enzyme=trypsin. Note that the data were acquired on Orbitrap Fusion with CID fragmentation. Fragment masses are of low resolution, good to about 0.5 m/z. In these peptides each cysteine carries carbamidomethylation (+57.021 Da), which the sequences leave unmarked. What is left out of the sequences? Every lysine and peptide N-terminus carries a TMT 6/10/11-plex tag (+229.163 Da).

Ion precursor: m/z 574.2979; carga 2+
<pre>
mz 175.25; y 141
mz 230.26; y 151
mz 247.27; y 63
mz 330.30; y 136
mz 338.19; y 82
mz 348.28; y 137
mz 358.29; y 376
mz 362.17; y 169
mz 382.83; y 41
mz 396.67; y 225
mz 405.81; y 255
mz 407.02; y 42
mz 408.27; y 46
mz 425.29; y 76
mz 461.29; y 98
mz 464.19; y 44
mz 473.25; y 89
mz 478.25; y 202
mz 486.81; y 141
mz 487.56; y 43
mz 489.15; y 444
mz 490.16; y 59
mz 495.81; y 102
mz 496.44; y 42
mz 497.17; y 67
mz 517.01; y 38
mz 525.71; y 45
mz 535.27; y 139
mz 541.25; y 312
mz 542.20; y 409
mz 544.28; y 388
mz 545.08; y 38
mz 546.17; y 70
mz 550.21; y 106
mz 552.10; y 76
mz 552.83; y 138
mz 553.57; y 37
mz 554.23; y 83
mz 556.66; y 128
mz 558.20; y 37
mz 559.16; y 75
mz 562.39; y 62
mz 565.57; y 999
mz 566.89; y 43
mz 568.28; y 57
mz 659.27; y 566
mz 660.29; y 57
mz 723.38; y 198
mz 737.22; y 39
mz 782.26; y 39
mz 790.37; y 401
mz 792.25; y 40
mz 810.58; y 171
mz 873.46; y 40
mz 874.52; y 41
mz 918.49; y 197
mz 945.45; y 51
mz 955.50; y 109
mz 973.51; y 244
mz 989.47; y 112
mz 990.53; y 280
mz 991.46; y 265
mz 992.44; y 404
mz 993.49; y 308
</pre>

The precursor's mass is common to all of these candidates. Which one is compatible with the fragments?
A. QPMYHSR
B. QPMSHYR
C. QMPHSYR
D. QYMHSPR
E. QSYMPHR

Answer: C

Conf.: very high
Identified fragments:
175.25 y1
338.19 y2
425.29 y3
562.39 y4
659.27 y5
790.37 y6
358.29 b1
489.15 b2
723.38 b4
362.17 b4++
810.58 b5
405.81 b5++
973.51 b6
408.27 y3-NH3
568.28 b3-H2O
955.50 b6-H2O
461.29 a2
558.20 a3
945.45 a6
330.30 a1 or y5++
565.57 precursor-H2O++
490.16 b2 isotope
660.29 y5 isotope